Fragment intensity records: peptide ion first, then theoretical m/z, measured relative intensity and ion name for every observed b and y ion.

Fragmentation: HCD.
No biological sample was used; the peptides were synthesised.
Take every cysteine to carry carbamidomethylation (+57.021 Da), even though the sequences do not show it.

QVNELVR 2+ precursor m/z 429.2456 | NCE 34
175.119 82 y1
228.134 4 b2
274.187 32 y2
315.682 1 y5^2
342.177 1 b3
387.271 56 y3
516.314 24 y4
630.357 100 y5
683.372 1 b6
729.425 14 y6

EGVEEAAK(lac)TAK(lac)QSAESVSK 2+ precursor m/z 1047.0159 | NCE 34
147.113 15 y1
187.071 28 b2
234.145 36 y2
286.140 9 b3
333.213 10 y3
415.182 11 b4
420.245 41 y4
544.225 10 b5
549.288 28 y5
615.262 13 b6
620.325 20 y6
686.299 13 b7
707.357 49 y7
835.416 24 y8
886.415 13 b8
1035.532 38 y9
1106.569 50 y10
1207.616 100 y11
1407.733 41 y12
1478.770 47 y13
1549.807 22 y14
1678.849 12 y15

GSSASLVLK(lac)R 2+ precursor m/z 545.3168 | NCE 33
145.061 6 b2
175.119 20 y1
232.093 5 b3
303.130 3 b4
350.739 1 y5^2
375.235 19 y2
390.162 2 b5
394.255 1 y6^2
458.261 1 b9^2
488.319 61 y3
503.246 2 b6
587.388 86 y4
602.314 1 b7
700.472 50 y5
715.398 1 b8
787.504 100 y6
858.541 25 y7
945.573 14 y8